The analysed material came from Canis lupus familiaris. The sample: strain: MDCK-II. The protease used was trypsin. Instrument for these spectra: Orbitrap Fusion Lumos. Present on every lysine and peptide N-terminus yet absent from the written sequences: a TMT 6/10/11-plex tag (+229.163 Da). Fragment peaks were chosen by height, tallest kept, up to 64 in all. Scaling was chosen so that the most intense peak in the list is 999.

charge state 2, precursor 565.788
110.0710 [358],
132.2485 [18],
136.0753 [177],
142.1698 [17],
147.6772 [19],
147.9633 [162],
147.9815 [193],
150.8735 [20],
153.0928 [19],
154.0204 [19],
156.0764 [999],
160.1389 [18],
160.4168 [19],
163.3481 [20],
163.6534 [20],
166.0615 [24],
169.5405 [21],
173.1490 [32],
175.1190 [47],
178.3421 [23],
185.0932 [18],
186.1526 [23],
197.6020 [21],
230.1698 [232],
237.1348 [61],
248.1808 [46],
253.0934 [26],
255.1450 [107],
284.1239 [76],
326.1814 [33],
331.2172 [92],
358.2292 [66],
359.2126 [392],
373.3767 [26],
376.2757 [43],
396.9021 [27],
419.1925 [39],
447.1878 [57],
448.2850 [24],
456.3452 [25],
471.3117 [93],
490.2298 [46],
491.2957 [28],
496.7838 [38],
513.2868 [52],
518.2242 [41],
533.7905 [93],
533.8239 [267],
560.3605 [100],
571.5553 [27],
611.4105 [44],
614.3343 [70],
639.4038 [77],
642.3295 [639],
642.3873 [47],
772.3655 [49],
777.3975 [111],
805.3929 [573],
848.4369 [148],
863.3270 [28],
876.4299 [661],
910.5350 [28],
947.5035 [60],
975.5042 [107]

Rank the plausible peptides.
EPGEYAVH - near certain

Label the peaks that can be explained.
y1 at 156.0764; y2 at 255.1450; y3 at 326.1814; y7 at 772.3655; b1 at 359.2126; b3 at 513.2868; b4 at 642.3295; b5 at 805.3929; b6 at 876.4299; b7 at 975.5042; y2-H2O at 237.1348; a1 at 331.2172; a4 at 614.3343; a5 at 777.3975; a6 at 848.4369; a7 at 947.5035; internal PGE at 284.1239; internal PGEY at 447.1878; internal PGEYA at 518.2242; imm(H) at 110.0710; imm(Y) at 136.0753; cleaved tag at 230.1698

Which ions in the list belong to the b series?
b1, b3, b4, b5, b6 and b7.

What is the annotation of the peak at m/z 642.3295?
m/z 642.3295 is due to b4, that is, the first 4 residues (EPGE), charge 1+.

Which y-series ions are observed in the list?
y1, y2, y3 and y7.

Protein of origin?
Filamin C (FLNC, A0A8C0SKS1), residues 635 to 642; it is shared, with other genes numbering 1.